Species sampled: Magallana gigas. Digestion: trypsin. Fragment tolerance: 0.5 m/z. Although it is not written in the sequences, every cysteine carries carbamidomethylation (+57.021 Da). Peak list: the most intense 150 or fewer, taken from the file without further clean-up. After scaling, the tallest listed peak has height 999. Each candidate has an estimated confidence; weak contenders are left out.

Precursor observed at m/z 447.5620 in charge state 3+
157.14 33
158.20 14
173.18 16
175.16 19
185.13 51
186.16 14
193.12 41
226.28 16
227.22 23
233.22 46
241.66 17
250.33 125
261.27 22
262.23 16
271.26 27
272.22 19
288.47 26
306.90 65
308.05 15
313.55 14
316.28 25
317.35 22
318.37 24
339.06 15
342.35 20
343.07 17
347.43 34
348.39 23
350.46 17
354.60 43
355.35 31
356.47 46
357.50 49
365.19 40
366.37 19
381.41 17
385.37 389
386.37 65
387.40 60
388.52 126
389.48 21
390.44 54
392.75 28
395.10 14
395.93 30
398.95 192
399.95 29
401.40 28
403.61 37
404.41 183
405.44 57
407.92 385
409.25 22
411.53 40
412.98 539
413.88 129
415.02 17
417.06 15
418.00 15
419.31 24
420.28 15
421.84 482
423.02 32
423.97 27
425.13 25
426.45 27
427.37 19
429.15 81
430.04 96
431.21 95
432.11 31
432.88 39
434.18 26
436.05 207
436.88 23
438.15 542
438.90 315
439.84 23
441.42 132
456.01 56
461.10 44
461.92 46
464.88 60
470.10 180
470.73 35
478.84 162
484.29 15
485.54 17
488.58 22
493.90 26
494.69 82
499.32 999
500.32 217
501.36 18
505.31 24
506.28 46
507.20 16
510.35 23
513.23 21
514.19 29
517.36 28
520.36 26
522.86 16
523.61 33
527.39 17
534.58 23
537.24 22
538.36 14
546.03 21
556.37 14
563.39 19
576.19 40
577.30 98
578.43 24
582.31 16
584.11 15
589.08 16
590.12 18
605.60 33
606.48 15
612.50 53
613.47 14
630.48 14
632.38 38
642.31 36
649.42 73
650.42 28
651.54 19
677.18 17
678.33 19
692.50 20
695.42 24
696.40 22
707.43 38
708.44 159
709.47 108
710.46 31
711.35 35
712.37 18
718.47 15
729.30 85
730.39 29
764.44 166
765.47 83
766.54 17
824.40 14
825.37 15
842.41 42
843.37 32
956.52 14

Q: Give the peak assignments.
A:
mz,ion
499.32,y(4)
412.98,b(7)-H2O^2
421.84,b(7)^2
385.37,y(3)
500.32,y(4) isotope
398.95,b(3) or y(10)^3
478.84,b(8)^2
250.33,y(4)^2
729.30,b(6)
386.37,y(3) isotope
612.50,y(5)
842.41,b(7)
642.31,b(5)
730.39,b(6) isotope
514.19,b(4)
613.47,y(5) isotope

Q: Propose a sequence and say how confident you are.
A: FNHDQSINPIR - almost certain

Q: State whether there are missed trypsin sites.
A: Missed cleavages: none.